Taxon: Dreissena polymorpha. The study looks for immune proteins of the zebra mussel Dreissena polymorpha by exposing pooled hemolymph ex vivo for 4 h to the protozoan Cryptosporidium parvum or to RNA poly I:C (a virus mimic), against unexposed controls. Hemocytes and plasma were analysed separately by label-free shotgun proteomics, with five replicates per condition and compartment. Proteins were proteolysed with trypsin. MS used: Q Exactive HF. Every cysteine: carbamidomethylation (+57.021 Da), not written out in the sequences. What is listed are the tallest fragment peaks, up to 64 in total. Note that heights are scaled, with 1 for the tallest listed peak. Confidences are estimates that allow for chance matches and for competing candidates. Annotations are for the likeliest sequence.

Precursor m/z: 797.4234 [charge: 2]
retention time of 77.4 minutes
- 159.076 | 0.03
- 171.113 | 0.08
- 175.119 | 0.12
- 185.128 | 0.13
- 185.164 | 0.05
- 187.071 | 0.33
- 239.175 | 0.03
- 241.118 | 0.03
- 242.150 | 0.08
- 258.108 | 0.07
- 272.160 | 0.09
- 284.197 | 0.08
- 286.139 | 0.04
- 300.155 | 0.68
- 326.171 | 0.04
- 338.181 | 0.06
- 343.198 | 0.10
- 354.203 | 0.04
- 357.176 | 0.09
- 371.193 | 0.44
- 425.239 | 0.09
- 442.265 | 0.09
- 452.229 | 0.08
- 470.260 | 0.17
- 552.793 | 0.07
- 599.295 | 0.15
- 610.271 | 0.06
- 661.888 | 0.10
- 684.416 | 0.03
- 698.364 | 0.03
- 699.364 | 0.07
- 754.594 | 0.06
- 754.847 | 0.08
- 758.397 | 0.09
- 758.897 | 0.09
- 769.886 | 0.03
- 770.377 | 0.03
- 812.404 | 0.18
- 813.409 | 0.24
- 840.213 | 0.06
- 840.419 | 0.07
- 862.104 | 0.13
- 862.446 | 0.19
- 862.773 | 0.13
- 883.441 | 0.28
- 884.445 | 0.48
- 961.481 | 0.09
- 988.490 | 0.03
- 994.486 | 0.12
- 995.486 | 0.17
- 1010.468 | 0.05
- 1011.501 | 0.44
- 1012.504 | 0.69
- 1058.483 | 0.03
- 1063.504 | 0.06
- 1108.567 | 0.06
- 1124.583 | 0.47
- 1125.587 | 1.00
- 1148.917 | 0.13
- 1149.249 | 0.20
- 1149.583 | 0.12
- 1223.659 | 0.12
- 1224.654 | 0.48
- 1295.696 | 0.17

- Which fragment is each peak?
  175.119 = y1 | 338.181 = y2 | 452.229 = y3 | 599.295 = y4 | 698.364 = y5 | 812.404 = y6 | 883.441 = y7 | 1011.501 = y8 | 1124.583 = y9 | 1223.659 = y10 | 187.071 = b2 | 300.155 = b3 | 371.193 = b4 | 470.260 = b5 | 1125.587 = b11-NH3 | 159.076 = a2 | 272.160 = a3 | 343.198 = a4 | 442.265 = a5 | 171.113 = AV internal | 185.128 = LA internal | 242.150 = IQ internal | 284.197 = LAV internal

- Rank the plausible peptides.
  #1 GELAVIQANVFNYR - 99%

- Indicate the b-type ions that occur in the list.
  b2, b3, b4 and b5.

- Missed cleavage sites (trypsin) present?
  Missed cleavages: none.

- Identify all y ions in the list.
  y1, y2, y3, y4, y5, y6, y7, y8, y9 and y10.

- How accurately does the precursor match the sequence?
  m/z calculated: 797.4228. Resulting error: +0.7 ppm.